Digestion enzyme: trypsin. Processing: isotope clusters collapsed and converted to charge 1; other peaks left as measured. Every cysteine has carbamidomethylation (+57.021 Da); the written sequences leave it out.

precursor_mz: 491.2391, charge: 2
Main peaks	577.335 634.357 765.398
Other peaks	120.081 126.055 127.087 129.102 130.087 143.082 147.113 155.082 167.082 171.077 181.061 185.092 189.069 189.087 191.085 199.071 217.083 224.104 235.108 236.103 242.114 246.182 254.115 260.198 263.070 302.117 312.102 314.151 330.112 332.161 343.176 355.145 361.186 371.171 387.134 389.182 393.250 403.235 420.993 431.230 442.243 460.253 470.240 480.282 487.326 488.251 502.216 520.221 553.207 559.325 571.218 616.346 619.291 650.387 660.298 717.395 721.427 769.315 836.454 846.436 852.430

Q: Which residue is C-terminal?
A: K (lysine).

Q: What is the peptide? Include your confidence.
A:
  ESMGPSFVK (99%)

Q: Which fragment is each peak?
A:
120.081,F immonium
127.087,int. GP-CO
129.102,y1-H2O
130.087,y1-NH3
147.113,y1
155.082,int. GP
167.082,int. PS-H2O
185.092,int. PS
189.069,int. MG
189.087,a2
199.071,b2-H2O
217.083,b2
224.104,int. GPS-H2O
235.108,int. SF
242.114,int. GPS
246.182,y2
314.151,int. PSF-H2O
330.112,b3-H2O
332.161,int. PSF
387.134,b4-H2O
389.182,int. GPSF
393.250,y3
431.230,int. PSFV
480.282,y4
559.325,y5-H2O
571.218,b6-H2O
577.335,y5
616.346,y6-H2O
634.357,y6
765.398,y7
852.430,y8

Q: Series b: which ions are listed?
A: b2.

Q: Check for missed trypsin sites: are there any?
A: Missed sites: 0.